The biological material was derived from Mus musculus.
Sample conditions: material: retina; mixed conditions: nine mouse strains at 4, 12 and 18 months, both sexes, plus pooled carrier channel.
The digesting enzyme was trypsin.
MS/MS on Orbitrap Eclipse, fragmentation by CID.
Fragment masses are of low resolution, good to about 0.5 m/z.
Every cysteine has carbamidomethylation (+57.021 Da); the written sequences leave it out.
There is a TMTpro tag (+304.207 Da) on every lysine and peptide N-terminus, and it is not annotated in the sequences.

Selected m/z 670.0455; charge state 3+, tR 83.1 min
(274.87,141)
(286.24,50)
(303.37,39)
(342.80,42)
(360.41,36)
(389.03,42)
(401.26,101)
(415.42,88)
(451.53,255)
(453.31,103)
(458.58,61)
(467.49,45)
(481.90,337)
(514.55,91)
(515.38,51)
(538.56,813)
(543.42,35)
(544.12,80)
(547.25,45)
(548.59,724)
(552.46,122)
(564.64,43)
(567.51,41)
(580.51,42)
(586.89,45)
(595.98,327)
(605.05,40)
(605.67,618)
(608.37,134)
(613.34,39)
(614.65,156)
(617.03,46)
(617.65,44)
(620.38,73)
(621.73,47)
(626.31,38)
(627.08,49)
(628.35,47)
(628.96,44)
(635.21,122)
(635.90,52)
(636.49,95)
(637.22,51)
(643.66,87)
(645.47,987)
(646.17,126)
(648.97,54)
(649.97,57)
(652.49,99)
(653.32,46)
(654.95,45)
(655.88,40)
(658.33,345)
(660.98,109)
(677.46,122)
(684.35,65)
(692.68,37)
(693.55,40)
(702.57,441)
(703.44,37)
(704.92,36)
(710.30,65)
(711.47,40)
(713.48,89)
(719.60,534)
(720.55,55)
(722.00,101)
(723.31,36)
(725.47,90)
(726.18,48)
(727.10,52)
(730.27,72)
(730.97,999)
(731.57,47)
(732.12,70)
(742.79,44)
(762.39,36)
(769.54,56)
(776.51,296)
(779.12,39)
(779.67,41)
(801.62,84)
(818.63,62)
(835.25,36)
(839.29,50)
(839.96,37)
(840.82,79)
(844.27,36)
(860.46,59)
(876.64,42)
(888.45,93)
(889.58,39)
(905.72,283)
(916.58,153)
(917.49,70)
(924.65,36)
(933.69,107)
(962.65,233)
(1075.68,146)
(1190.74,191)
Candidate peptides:
1. SDGIVEGIDVNGPK - very strong, 99%
Formula: C75[13C]14H148N18[15N]4O29
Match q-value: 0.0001
Protein match: UBX domain-containing protein 7 (Ubxn7, Q6P5G6)
Residues: 377-390
Species: Mus musculus
Precursor neutral mass: 2007.115 Da
Residues whose order the peaks leave open: S1-I4
What each peak is: 274.87 -> y2^2+, 451.53 -> y1, 481.90 -> b7^2+, 538.56 -> b8^2+, 548.59 -> y2, 552.46 -> y8^2+, 595.98 -> b9^2+, 605.67 -> y3, 617.03 -> y9^2+, 636.49 -> b10-H2O^2+, 645.47 -> b10^2+, 677.46 -> b4, 702.57 -> b11^2+, 719.60 -> y4, 720.55 -> y4 M+1, 722.00 -> b12-H2O^2+, 730.97 -> b12^2+, 776.51 -> b5, 801.62 -> y5-NH3, 818.63 -> y5, 905.72 -> b6, 916.58 -> y6-NH3, 917.49 -> y6-NH3 M+1, 933.69 -> y6, 962.65 -> b7, 1075.68 -> b8, 1190.74 -> b9